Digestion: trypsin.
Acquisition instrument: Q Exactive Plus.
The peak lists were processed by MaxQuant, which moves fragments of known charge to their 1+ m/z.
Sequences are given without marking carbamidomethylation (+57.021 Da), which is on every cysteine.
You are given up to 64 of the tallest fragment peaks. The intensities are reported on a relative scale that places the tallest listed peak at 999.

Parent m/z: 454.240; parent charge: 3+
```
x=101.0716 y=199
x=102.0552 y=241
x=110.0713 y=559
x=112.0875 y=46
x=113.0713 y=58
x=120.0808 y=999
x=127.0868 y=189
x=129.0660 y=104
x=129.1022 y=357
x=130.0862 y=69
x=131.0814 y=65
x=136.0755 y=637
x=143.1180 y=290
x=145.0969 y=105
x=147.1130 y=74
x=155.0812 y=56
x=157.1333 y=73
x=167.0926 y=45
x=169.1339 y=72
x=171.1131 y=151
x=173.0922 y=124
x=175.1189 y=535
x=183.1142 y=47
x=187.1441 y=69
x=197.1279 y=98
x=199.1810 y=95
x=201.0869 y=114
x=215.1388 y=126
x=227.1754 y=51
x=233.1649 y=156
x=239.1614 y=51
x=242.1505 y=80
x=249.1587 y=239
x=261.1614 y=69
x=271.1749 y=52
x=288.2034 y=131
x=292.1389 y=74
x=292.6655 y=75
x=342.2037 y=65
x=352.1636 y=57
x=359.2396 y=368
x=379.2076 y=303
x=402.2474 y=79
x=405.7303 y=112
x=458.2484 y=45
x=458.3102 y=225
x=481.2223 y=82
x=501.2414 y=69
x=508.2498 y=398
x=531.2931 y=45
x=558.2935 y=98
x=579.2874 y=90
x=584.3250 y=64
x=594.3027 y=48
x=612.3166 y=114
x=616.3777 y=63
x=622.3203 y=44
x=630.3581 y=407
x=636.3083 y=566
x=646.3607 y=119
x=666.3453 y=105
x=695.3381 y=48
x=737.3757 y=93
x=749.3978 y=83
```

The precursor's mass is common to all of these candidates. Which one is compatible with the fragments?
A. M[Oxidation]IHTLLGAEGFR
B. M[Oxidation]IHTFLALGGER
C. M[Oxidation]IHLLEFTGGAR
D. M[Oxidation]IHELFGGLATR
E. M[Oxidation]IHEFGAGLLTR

A. The counts of b and y ions that match are 7 for A, 2 for B, 1 for C, 1 for D and 1 for E.

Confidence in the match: 98%
Identified fragments: 175.1189 [y1]; 379.2076 [y3]; 508.2498 [y4]; 579.2874 [y5]; 636.3083 [y6]; 749.3978 [y7]; 612.3166 [b5]; 197.1279 [b2-CH4SO]; 481.2223 [b4-H2O]; 594.3027 [b5-H2O]; 584.3250 [a5]; 242.1505 [internal LGA]; 102.0552 [immonium E]; 110.0713 [immonium H]; 112.0875 [immonium R-NH3]; 120.0808 [immonium F]